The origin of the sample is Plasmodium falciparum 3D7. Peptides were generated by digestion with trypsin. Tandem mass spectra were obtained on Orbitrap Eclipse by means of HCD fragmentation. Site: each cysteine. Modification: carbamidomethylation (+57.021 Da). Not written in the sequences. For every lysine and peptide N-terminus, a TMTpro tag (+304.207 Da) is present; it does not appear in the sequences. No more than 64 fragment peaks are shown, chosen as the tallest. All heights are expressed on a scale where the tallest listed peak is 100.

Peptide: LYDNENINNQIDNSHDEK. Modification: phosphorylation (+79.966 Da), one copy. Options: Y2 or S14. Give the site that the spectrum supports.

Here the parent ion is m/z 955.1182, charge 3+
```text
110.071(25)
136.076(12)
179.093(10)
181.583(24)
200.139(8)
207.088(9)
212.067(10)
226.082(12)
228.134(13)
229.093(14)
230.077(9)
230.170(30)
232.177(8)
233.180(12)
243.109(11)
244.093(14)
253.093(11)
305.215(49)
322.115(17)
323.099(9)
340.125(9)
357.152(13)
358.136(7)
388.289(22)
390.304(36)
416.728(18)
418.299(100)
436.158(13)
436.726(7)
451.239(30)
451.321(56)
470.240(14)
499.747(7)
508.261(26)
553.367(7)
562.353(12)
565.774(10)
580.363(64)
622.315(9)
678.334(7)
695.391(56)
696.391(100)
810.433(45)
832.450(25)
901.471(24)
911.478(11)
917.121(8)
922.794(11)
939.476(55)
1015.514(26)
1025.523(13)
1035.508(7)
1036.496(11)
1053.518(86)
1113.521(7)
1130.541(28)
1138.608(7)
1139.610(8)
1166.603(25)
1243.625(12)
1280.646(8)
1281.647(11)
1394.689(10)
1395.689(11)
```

Supporting ion data: b3 at 696.391, b5 at 939.476 and b6 at 1053.518. Fit: S14, not Y2. The modification is placed on S14, which gives LYDNENINNQIDNS(+79.97)HDEK.

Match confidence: 0.99
Matched peaks: 451.32 = y1, 580.36 = y2, 695.39 = y3, 832.45 = y4, 416.73 = y4++, 418.30 = b1, 696.39 = b3, 810.43 = b4, 939.48 = b5, 1053.52 = b6, 1166.60 = b7, 1280.65 = b8, 1394.69 = b9, 562.35 = y2-H2O, 901.47 = y5-H3PO4, 451.24 = y5-H3PO4++, 1015.51 = y6-H3PO4, 508.26 = y6-H3PO4++, 1130.54 = y7-H3PO4, 565.77 = y7-H3PO4++, 1243.63 = y8-H3PO4, 622.32 = y8-H3PO4++, 1035.51 = b6-H2O, 1036.50 = b6-NH3, 390.30 = a1, 553.37 = a2, 911.48 = a5, 1025.52 = a6, 1138.61 = a7, 200.14 = int(NI-CO), 226.08 = int(NE-H2O), 228.13 = int(NI), 229.09 = int(NN), 230.08 = int(DN), 243.11 = int(NQ), 244.09 = int(NE), 253.09 = int(HD), 340.13 = int(NEN-H2O), 357.15 = int(NNQ), 358.14 = int(NEN), 470.24 = int(INNQ), 110.07 = Imm-H, 136.08 = Imm-Y, 305.22 = intact tag, 1139.61 = a7 isotope, 1281.65 = b8 isotope, 1395.69 = b9 isotope